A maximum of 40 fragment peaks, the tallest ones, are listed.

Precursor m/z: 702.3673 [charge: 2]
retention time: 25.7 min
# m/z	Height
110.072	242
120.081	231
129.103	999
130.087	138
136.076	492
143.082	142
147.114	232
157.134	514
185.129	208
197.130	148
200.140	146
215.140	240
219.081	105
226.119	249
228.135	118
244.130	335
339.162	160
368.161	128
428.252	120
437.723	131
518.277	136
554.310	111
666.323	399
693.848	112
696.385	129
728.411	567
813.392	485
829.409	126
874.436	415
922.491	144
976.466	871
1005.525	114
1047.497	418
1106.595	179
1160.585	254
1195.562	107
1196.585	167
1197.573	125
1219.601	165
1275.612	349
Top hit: AIDKFDFTYGVK, 0.90
Modified residues: none | Theoretical neutral mass: 1402.7133 Da | Matched intensity: 40% | Bonds covered: 4 of 11 | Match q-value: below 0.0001 | Taxon: Acididesulfobacillus acetoxydans | Observed mass: 1402.720 Da | Order not fixed by the main ion series: A1-I2, D3-K4, D6-V11
Fragment annotation: 147.114 = y1, 829.409 = y7, 976.466 = y8, 1219.601 = y10, 185.129 = b2, 428.252 = b4, 129.103 = y1-H2O, 130.087 = y1-NH3, 157.134 = a2, 693.848 = prec-NH3++, 120.081 = imm(F), 136.076 = imm(Y)

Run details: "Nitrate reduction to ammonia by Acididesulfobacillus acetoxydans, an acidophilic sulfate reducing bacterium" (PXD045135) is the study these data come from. The origin of the sample is Acididesulfobacillus acetoxydans. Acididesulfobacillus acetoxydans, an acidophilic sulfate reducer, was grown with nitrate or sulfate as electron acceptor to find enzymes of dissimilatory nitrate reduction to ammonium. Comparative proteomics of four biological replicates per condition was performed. Experimental condition: strain: DSM 29876; material: cells; medium: anoxic basal medium with glycerol and yeast extract; time: mid-exponential phase; treatment: nitrate as electron acceptor (20 mM nitrate). Enzyme: trypsin. Acquired on Orbitrap Exploris 480 with HCD.